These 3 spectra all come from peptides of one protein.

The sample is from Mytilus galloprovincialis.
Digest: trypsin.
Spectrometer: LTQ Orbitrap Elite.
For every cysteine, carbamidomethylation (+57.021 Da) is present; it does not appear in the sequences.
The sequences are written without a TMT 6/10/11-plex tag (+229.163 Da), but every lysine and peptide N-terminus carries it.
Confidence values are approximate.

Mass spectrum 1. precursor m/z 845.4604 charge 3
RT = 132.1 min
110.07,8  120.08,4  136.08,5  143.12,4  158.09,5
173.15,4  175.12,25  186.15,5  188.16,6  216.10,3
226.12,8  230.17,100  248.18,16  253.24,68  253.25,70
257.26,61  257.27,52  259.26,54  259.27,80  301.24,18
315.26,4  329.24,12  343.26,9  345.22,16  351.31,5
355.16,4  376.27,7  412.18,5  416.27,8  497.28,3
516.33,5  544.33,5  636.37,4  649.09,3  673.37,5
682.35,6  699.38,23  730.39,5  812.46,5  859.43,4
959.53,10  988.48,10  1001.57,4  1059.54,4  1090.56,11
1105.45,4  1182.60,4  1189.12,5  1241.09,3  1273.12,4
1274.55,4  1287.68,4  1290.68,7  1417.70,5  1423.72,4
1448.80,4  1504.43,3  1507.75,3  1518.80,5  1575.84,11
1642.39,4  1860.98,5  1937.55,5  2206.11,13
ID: VSQEGEEVKMFLPQEGIR
How sure: 99%
Peaks accounted for: 120.08 [imm F], 158.09 [y1-NH3], 175.12 [y1], 230.17 [tag ion], 301.24 [a1], 329.24 [b1], 345.22 [y3], 355.16 [internal PQE], 412.18 [internal PQEG], 416.27 [b2], 516.33 [a3], 544.33 [b3], 636.37 [internal KMF], 673.37 [b4], 682.35 [y6-NH3], 699.38 [y6], 730.39 [b5], 812.46 [y7], 859.43 [b6], 959.53 [y8], 988.48 [b7], 1090.56 [y9], 1575.84 [b10], 2206.11 [y17]

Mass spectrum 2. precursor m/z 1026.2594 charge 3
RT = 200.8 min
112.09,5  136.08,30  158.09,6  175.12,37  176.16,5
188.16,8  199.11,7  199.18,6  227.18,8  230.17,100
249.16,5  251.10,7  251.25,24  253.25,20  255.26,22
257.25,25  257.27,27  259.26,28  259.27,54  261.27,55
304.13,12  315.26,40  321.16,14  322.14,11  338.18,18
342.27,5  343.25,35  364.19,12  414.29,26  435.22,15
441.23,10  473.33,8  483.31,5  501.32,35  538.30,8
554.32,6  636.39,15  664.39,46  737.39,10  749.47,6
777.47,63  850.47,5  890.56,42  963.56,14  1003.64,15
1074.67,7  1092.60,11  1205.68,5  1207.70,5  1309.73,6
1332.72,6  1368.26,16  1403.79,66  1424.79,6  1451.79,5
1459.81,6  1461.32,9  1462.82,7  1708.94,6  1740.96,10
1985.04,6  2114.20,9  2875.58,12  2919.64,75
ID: IASYLLIAGTSPTRPTLELIAQSLYR
How sure: 99%
Peaks accounted for: 112.09 [imm R-NH3], 136.08 [imm Y], 158.09 [y1-NH3], 175.12 [y1], 199.11 [internal PT], 199.18 [internal LL-CO], 227.18 [internal LL], 230.17 [tag ion], 251.10 [internal SY], 304.13 [internal ASY-H2O], 315.26 [a1], 321.16 [y2-NH3], 322.14 [internal ASY], 338.18 [y2], 343.25 [b1], 364.19 [internal SYL], 414.29 [b2], 435.22 [internal ASYL], 441.23 [internal PTLE], 473.33 [a3], 483.31 [b3-H2O], 501.32 [b3], 538.30 [y4], 554.32 [internal PTLEL], 636.39 [a4], 664.39 [b4], 737.39 [y6], 749.47 [a5], 777.47 [b5], 850.47 [y7], 890.56 [b6], 963.56 [y8], 1003.64 [b7], 1074.67 [b8], 1092.60 [y9], 1403.79 [y12], 1740.96 [y15-NH3], 2114.20 [b18]

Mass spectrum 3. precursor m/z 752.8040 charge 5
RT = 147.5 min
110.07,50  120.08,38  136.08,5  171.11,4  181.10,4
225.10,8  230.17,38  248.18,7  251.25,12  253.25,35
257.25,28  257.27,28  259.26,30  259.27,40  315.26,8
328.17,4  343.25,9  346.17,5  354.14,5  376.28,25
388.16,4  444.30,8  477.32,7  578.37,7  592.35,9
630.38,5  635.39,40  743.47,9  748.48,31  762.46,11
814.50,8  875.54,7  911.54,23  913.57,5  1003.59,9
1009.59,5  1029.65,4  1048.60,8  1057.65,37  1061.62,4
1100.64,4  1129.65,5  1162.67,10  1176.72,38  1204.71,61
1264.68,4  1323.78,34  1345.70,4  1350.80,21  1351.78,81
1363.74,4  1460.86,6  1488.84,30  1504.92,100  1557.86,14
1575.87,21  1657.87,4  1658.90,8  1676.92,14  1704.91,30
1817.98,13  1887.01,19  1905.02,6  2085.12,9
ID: NLKENFFHSEISPTFFVESHYIGTTK
How sure: 98%
Peaks accounted for: 110.07 [imm H], 120.08 [imm F], 136.08 [imm Y], 171.11 [internal IG], 225.10 [internal HS], 230.17 [tag ion], 328.17 [internal PTF-H2O], 346.17 [internal PTF], 354.14 [internal HSE], 376.28 [y1], 388.16 [internal SHY], 477.32 [y2], 578.37 [y3], 635.39 [y4], 748.48 [y5], 911.54 [y6], 1029.65 [a5], 1048.60 [y7], 1057.65 [b5], 1176.72 [a6], 1204.71 [b6], 1264.68 [y9], 1323.78 [a7], 1351.78 [b7], 1363.74 [y10], 1488.84 [b8], 1557.86 [b9-H2O], 1575.87 [b9], 1657.87 [y12], 1676.92 [a10], 1704.91 [b10], 1817.98 [b11], 1887.01 [b12-H2O], 1905.02 [b12], 2085.12 [b14-H2O]
Probable second peptide in the scan: ITWLAVTDK (2+, m/z 752.96): 444.30 [b2], 592.35 [y3], 630.38 [b3], 743.47 [b4], 762.46 [y5], 814.50 [b5], 875.54 [y6], 913.57 [b6], 1061.62 [y7], 1129.65 [b8], 1162.67 [y8]

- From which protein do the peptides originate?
  Vitellogenin (MGAL_10B083961, A0A8B6F3S5).